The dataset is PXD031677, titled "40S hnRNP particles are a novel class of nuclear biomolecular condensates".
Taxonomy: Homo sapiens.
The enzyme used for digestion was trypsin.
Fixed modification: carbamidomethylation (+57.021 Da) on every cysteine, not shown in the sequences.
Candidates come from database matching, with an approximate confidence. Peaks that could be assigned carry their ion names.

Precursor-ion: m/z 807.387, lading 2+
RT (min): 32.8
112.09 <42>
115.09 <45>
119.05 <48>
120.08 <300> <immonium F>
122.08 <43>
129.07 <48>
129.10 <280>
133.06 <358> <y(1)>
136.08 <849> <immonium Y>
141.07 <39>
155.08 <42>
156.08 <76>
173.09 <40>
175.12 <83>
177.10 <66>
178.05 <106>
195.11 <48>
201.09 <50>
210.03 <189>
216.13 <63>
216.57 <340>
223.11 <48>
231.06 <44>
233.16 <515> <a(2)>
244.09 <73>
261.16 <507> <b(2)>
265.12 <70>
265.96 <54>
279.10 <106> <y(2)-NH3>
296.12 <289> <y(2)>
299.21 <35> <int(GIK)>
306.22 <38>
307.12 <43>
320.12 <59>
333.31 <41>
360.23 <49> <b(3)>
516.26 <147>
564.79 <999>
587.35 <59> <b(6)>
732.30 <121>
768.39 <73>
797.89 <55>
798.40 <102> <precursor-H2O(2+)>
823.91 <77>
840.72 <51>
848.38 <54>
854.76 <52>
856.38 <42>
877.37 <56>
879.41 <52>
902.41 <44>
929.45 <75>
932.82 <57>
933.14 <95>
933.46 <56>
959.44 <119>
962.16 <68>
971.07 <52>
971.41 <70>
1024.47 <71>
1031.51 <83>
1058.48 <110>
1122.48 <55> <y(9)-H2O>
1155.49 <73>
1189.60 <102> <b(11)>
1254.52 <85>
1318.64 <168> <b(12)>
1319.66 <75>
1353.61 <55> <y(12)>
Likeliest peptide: IFVGGIKEDTEEYN - 70% / something else - 30%
Precursor neutral mass: 1612.759 Da